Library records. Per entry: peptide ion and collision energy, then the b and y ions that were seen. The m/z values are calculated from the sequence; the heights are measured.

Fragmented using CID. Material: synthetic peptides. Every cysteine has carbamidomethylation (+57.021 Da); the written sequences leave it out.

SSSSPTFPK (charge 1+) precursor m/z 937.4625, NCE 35
349.135 1 <b4>
391.234 19 <y3>
446.188 2 <b5>
492.282 4 <y4>
547.236 4 <b6>
589.334 100 <y5>
676.366 78 <y6>
694.304 27 <b7>
763.398 20 <y7>
791.357 3 <b8>
850.430 3 <y8>

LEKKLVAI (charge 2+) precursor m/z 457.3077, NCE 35
132.102 4 <y1>
203.139 27 <y2>
243.134 40 <b2>
302.207 2 <y3>
336.244 24 <y6²⁺>
356.242 7 <b6²⁺>
371.229 3 <b3>
391.760 76 <b7²⁺>
400.766 54 <y7²⁺>
415.292 1 <y4>
499.324 4 <b4>
543.386 21 <y5>
612.408 11 <b5>
671.481 100 <y6>
711.476 45 <b6>
782.513 24 <b7>
800.524 17 <y7>

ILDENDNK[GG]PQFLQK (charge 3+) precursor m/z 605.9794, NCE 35
227.175 12 <b2>
275.171 1 <y2>
342.202 2 <b3>
380.721 10 <y6²⁺>
388.255 2 <y3>
471.245 2 <b4>
501.790 3 <y7²⁺>
528.751 7 <b8²⁺>
535.324 3 <y4>
558.812 3 <y8²⁺>
577.278 3 <b9²⁺>
616.325 1 <y9²⁺>
663.382 1 <y5>
673.347 5 <y10²⁺>
700.315 2 <b6>
714.841 2 <b11²⁺>
737.868 6 <y11²⁺>
760.435 27 <y6>
771.383 3 <b12²⁺>
795.381 100 <y12²⁺>
814.358 2 <b7>
835.413 2 <b13²⁺>
851.923 18 <y13²⁺>
1056.496 3 <b8>